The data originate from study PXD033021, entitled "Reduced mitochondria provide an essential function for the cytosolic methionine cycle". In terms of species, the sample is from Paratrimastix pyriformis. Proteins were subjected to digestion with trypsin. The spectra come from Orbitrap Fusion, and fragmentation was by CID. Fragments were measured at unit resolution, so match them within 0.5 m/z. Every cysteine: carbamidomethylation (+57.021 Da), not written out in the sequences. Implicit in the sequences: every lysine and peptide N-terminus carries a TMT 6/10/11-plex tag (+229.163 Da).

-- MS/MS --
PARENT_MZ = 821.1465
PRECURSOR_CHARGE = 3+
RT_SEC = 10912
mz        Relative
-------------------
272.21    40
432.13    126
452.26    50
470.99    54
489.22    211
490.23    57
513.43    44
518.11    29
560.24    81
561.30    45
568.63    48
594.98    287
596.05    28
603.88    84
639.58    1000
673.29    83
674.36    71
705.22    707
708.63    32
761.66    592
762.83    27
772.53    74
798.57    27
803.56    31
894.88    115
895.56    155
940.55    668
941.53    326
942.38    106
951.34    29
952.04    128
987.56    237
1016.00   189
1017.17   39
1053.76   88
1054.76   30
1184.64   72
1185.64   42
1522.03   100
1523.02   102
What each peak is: 272.21: y2; 432.13: y3; 489.22: y4; 560.24: y5; 673.29: y6; 772.53: y7; 940.55: y9; 470.99: y9^2; 1053.76: y10; 1184.64: y11; 513.43: b3; 603.88: b10^2; 639.58: b11^2; 705.22: b12^2; 1522.03: b13; 761.66: b13^2; 894.88: b16^2; 952.04: b17^2; 987.56: b18^2; 1016.00: b19^2; 490.23: y4 isotope; 941.53: y9 isotope; 1054.76: y10 isotope; 1185.64: y11 isotope
Assignment: LGLPLTPITAAMIPAVLAGCPR - 0.90
Calculated monoisotopic mass: 2460.4163 Da | Mass error: +0.5 ppm | Intensity explained: 82% | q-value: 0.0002 | Precursor neutral mass: 2460.418 Da | Order taken from the database: L1-L3, P4-A10, P14-A15, P21-R22